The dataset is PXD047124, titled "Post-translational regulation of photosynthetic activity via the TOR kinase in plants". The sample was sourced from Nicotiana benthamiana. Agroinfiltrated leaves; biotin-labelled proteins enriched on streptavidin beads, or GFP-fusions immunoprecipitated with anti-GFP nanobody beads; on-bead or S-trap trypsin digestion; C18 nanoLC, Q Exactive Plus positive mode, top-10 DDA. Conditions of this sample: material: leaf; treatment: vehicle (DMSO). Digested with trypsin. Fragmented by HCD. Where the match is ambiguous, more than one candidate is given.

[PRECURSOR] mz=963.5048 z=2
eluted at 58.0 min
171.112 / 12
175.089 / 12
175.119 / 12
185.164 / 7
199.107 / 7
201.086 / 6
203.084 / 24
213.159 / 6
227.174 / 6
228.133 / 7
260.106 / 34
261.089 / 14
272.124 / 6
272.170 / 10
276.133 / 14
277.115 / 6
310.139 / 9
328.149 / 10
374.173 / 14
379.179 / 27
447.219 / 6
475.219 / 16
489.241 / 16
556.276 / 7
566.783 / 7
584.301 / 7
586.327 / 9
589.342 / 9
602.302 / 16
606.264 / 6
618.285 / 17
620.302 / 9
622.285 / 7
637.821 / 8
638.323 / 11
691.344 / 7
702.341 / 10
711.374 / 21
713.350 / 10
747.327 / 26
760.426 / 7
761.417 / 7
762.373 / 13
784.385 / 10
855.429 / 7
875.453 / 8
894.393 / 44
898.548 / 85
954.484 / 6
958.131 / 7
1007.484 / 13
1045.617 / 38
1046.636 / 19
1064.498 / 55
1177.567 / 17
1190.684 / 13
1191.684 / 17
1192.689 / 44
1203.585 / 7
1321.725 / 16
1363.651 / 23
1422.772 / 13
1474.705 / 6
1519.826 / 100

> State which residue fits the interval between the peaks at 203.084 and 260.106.
A residue mass of 57.021, that of glycine (G), matches the observed gap of 57.022.

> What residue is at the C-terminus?
Arginine [R].

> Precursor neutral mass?
1924.995 Da, calculated as (m/z − 1.00728) × 2.

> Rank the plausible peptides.
AMGFPTEFFPVLFAVPR
Estimated confidence: 0.99

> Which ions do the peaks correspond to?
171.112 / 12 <?>
175.089 / 12 <a2>
175.119 / 12 <y1>
185.164 / 7 <?>
199.107 / 7 <?>
201.086 / 6 <?>
203.084 / 24 <b2>
213.159 / 6 <?>
227.174 / 6 <?>
228.133 / 7 <?>
260.106 / 34 <b3>
261.089 / 14 <?>
272.124 / 6 <?>
272.170 / 10 <y2>
276.133 / 14 <?>
277.115 / 6 <?>
310.139 / 9 <PTE-H2O internal>
328.149 / 10 <PTE internal>
374.173 / 14 <?>
379.179 / 27 <?>
447.219 / 6 <?>
475.219 / 16 <FPTE internal>
489.241 / 16 <?>
556.276 / 7 <?>
566.783 / 7 <?>
584.301 / 7 <?>
586.327 / 9 <?>
589.342 / 9 <y5>
602.302 / 16 <?>
606.264 / 6 <?>
618.285 / 17 <?>
620.302 / 9 <?>
622.285 / 7 <PTEFF internal>
637.821 / 8 <?>
638.323 / 11 <?>
691.344 / 7 <?>
702.341 / 10 <?>
711.374 / 21 <?>
713.350 / 10 <?>
747.327 / 26 <?>
760.426 / 7 <?>
761.417 / 7 <?>
762.373 / 13 <?>
784.385 / 10 <?>
855.429 / 7 <?>
875.453 / 8 <?>
894.393 / 44 <?>
898.548 / 85 <y8>
954.484 / 6 <?>
958.131 / 7 <?>
1007.484 / 13 <?>
1045.617 / 38 <y9>
1046.636 / 19 <?>
1064.498 / 55 <?>
1177.567 / 17 <?>
1190.684 / 13 <?>
1191.684 / 17 <?>
1192.689 / 44 <y10>
1203.585 / 7 <?>
1321.725 / 16 <y11>
1363.651 / 23 <?>
1422.772 / 13 <y12>
1474.705 / 6 <?>
1519.826 / 100 <y13>

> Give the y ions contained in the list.
y1, y2, y5, y8, y9, y10, y11, y12 and y13.

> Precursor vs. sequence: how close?
Referenced to the computed m/z of 963.5028, the error is +2.1 ppm.

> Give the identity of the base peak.
The annotation at m/z 1519.826 is y13, which stands for the last 13 residues (PTEFFPVLFAVPR), charge 1+.

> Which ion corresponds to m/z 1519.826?
Ion: y13. m/z: 1519.826. Corresponds to the last 13 residues (PTEFFPVLFAVPR), charge 1+.